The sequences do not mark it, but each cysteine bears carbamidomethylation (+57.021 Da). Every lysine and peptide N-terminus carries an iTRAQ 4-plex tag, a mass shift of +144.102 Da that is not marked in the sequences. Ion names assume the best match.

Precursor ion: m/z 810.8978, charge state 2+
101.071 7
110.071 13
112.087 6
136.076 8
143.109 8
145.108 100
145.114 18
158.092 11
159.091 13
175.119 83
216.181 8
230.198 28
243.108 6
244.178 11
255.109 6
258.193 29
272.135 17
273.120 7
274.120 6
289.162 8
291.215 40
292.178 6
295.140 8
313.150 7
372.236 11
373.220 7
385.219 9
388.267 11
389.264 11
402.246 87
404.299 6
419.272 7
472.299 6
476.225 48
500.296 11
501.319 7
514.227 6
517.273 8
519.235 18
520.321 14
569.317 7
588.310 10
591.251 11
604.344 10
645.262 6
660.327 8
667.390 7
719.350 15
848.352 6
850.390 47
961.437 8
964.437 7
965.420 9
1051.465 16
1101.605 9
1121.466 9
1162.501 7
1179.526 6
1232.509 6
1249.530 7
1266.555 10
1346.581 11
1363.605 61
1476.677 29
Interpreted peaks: 101.07 (imm(Q)); 112.09 (imm(R-NH3)); 145.11 (whole tag); 158.09 (y1-NH3); 175.12 (y1); 230.20 (a1); 258.19 (b1); 272.14 (y2-NH3); 289.16 (y2); 295.14 (int. PSQ-H2O); 313.15 (int. PSQ); 385.22 (y3-NH3); 402.25 (y3); 514.23 (int. PSQSN); 517.27 (y4); 588.31 (y5); 645.26 (int. PSQSNM); 719.35 (y6); 850.39 (y7); 964.44 (y8); 1051.47 (y9); 1162.50 (y10-NH3); 1179.53 (y10); 1249.53 (y11-NH3); 1266.56 (y11); 1346.58 (y12-NH3); 1363.61 (y12)
Sequence: LPSQSNMMADINR - almost certain, 99%
Precursor mass error: -4.4 ppm | Matched intensity: 59% | Source protein: Flavin-containing monooxygenase (Gm4846, B2RWH8) | Position in protein: 398-410 | Protein's organism: Mus musculus | Precursor neutral mass: 1619.781 Da | Stretches of unproven order: none

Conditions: Sampled organism(s): Mus musculus. Experimental condition: material: sperm; itraq mix: Cmtm4 knockout and wild type. Peptides were produced with trypsin as the protease. Instrument used: Q Exactive.